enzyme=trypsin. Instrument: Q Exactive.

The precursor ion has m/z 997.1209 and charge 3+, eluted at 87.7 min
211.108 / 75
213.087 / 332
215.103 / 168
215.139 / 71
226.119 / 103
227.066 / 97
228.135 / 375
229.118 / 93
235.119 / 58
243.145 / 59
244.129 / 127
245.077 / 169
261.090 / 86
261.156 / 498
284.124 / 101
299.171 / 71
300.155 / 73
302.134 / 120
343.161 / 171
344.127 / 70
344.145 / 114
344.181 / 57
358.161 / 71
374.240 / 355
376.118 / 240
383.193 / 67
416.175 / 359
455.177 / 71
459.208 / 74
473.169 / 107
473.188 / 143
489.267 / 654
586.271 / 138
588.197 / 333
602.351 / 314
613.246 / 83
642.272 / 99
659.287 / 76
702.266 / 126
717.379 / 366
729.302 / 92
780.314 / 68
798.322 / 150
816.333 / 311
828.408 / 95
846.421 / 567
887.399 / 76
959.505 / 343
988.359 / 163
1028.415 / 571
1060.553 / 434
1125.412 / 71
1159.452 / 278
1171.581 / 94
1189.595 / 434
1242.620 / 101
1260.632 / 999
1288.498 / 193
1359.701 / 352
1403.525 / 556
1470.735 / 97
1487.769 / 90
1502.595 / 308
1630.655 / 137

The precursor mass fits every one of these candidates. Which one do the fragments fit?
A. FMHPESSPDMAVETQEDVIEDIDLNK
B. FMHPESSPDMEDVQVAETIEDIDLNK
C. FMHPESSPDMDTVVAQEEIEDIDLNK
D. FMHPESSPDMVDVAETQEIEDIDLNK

B

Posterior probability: 99%
Peak assignments: 1260.632: y11+ | 489.267: y4+ | 1028.415: b9+ | 846.421: y7+ | 1403.525: b12+ | 261.156: y2+ | 1189.595: y10+ | 1060.553: y9+ | 228.135: VQ internal | 717.379: y6+ | 416.175: b3+ | 374.240: y3+ | 1359.701: y12+ | 959.505: y8+ | 588.197: PDMED internal | 213.087: PD internal | 602.351: y5+ | 816.333: b7+ | 1502.595: b13+ | 1159.452: b10+ | 376.118: DME internal | 1288.498: b11+ | 343.161: DVQ internal | 245.077: ED internal | 215.103: DV internal | 798.322: b7-H2O+ | 473.188: EDID internal | 1630.655: b14+ | 244.129: y2-NH3+ | 702.266: b12++ | 302.134: AET internal | 344.145: EDV internal | 473.169: PDME internal | 284.124: AET-H2O internal | 1242.620: y11-H2O+ | 642.272: b5+ | 1470.735: y13-NH3+ | 227.066: ED-H2O internal | 828.408: y7-H2O+ | 1171.581: y10-H2O+ | 229.118: DI internal | 729.302: b6+ | 1487.769: y13+ | 261.090: ME internal | 613.246: PESSPD internal | 459.208: TIED internal | 300.155: VAE internal | 215.139: TI internal | 299.171: QVA internal | 358.161: IED internal | 344.127: PDM internal | 243.145: y2-H2O+ | 235.119: HP internal | 344.181: ETI internal